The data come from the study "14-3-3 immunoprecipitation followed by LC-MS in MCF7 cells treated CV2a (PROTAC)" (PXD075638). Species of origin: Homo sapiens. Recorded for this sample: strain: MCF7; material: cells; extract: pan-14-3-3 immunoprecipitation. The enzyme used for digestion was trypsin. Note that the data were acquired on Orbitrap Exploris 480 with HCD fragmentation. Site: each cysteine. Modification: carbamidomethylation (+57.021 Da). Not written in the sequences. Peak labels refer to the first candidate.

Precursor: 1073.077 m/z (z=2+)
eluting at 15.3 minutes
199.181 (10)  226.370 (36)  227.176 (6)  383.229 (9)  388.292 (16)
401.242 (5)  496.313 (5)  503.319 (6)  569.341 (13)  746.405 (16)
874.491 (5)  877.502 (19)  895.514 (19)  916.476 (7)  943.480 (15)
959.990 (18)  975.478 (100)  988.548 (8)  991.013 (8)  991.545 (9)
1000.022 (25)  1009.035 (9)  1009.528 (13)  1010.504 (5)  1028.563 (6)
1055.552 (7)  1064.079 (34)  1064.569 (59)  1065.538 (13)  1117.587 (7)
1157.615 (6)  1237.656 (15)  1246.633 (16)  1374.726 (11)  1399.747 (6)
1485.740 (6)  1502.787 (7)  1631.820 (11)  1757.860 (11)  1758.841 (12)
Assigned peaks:
388.292: y_3 +KLK
503.319: y_4 +D
1374.726: y_12
1757.860: b_16
943.480: b_17^2 +K
1000.022: b_18^2 +L
991.013: b_18-H2O^2
1064.079: precursor-H2O^2
1064.569: precursor-NH3^2
Ranked matches: {"IEN[Deamidated]ALKTIESANQQTDKLK": "55%"}